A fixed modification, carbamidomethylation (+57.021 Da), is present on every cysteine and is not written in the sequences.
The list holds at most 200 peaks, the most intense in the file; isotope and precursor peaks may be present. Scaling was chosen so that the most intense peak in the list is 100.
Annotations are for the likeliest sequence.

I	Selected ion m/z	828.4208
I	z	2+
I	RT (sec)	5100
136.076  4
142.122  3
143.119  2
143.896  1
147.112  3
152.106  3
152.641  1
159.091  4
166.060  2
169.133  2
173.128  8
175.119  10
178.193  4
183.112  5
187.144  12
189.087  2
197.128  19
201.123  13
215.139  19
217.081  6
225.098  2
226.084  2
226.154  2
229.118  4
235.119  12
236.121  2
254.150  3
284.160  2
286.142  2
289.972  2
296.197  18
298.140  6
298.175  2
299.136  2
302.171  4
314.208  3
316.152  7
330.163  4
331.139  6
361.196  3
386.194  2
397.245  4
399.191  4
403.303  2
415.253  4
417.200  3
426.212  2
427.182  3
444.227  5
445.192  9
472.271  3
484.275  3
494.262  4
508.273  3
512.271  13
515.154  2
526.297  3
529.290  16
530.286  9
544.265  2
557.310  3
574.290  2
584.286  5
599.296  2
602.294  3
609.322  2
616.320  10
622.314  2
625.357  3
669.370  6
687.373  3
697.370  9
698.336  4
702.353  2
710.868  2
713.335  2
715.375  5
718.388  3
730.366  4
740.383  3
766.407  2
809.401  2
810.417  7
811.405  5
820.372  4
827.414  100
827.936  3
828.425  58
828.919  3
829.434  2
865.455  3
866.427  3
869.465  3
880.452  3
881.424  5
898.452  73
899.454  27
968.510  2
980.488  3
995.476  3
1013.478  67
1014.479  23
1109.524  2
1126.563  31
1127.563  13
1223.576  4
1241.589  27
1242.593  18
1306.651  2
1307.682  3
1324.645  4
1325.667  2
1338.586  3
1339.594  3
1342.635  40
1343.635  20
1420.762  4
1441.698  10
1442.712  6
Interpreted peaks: 175.119 (y1+), 361.196 (y2+), 529.290 (y4+), 616.320 (y5+), 730.366 (y6+), 898.452 (y8+), 1013.478 (y9+), 1126.563 (y10+), 1241.589 (y11+), 1342.635 (y12+), 1441.698 (y13+), 215.139 (b2+), 314.208 (b3+), 415.253 (b4+), 530.286 (b5+), 599.296 (y5-NH3+), 713.335 (y6-NH3+), 809.401 (y7-H2O+), 881.424 (y8-NH3+), 995.476 (y9-H2O+), 1223.576 (y11-H2O+), 197.128 (b2-H2O+), 296.197 (b3-H2O+), 397.245 (b4-H2O+), 512.271 (b5-H2O+), 625.357 (b6-H2O+), 740.383 (b7-H2O+), 187.144 (a2+), 828.425 (p++), 173.128 (int(TV-CO)), 183.112 (int(TV-H2O)), 189.087 (int(TD-CO)), 201.123 (int(TV)), 217.081 (int(TD)), 229.118 (int(DL)), 284.160 (int(TVT-H2O)), 298.140 (int(VTD-H2O)), 299.136 (int(PNS)), 302.171 (int(TVT)), 316.152 (int(VTD)), 330.163 (int(TDL)), 417.200 (int(TVTD)), 445.192 (int(TDLD)), 159.091 (imm(W)), 828.919 (p++ isotope), 899.454 (y8+ isotope), 1014.479 (y9+ isotope), 1127.563 (y10+ isotope), 1242.593 (y11+ isotope), 1343.635 (y12+ isotope), 1442.712 (y13+ isotope)
Sequence: LTVTDLDAPNSPAWR
How sure: 99%
PTMs: none
Precursor error: -2.7 ppm
Share of listed intensity explained: 68%
Bonds covered: 11 of 14
From protein: Cadherin-3 (CDH3, P22223)
Taxon: Homo sapiens
Neutral mass: 1654.827 Da
Residues whose order the peaks leave open: L1-T2, A8-P9, P12-A13

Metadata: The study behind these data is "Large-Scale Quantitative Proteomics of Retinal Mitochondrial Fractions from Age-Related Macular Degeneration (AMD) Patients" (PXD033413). Material from Homo sapiens was analysed. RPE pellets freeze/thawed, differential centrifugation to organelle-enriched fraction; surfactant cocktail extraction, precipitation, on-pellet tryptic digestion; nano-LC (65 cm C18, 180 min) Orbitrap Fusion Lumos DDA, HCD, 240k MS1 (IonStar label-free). Conditions of this sample: material: retinal pigment epithelium, organelle-enriched fraction; clinical group: early AMD (Minnesota Grading System stage 2). Proteolysis was carried out with trypsin. MS/MS acquired on Orbitrap Fusion Lumos.